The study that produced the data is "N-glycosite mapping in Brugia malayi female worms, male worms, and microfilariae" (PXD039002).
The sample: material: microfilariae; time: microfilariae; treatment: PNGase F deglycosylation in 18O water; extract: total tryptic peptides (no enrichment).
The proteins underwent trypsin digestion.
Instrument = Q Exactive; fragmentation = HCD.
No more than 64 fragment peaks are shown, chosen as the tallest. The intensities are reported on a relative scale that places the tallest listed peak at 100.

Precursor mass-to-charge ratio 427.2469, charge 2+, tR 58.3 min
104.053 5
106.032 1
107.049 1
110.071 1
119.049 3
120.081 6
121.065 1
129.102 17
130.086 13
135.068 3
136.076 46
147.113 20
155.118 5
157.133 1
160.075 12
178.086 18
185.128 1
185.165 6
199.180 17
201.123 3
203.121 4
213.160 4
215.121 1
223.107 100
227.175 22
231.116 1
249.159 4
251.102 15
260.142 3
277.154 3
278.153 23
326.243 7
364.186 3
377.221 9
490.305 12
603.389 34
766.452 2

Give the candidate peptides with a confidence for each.
* SYLLVMK (secure)

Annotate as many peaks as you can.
{"immonium M": 104.053, "y1-H2O": 129.102, "y1-NH3": 130.086, "immonium Y": 136.076, "y1": 147.113, "internal LV-CO": 185.165, "internal LL-CO": 199.180, "internal VM-CO": 203.121, "internal LV": 213.160, "a2": 223.107, "internal LL": 227.175, "internal VM": 231.116, "internal YL-CO": 249.159, "b2": 251.102, "y2-H2O": 260.142, "internal YL": 277.154, "y2": 278.153, "internal LLV": 326.243, "b3": 364.186, "y3": 377.221, "y4": 490.305, "y5": 603.389, "y6": 766.452}

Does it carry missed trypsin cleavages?
Zero missed sites.

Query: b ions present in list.
b2 and b3.